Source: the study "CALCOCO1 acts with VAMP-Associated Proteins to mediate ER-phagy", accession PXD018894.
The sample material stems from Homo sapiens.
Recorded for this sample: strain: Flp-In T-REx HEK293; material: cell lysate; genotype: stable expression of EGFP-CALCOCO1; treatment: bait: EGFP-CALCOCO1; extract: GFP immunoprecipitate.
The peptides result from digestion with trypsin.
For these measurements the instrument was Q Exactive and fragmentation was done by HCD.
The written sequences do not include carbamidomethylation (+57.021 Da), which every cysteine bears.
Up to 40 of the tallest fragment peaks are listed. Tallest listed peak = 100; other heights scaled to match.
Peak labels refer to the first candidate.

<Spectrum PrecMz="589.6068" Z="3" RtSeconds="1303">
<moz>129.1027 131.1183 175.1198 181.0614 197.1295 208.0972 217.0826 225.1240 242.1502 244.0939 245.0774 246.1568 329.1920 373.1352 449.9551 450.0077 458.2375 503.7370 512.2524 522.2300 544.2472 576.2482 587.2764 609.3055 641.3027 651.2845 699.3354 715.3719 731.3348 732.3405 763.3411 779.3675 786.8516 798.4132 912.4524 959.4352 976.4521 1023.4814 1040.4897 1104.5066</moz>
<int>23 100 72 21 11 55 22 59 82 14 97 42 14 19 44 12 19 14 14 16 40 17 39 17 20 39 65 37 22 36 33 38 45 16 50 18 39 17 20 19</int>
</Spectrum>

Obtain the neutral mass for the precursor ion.
A neutral mass of 1765.799 Da follows from (m/z − 1.00728) × 3.

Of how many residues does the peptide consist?
A total of 14 residues.

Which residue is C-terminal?
R = arginine.

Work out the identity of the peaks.
175.1198 is y1 +R, 246.1568 is y2 +A, 522.2300 is y4 +EM(+15.99), 651.2845 is y5 +E, 779.3675 is y6 +K, 641.3027 is y10^2, 763.3411 is y12^2 +DE, 242.1502 is b2 +LQ, 329.1920 is y3-64, 458.2375 is y4-64, 587.2764 is y5-64, 715.3719 is y6-64, 976.4521 is y8-64, 576.2482 is y9-17^2, 609.3055 is y10-64^2, 731.3348 is y12-64^2, 225.1240 is b2-17, 373.1352 is internal QDE

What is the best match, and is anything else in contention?
LQDEIQNM(+15.99)KEEM(+15.99)AR, almost certain, 99%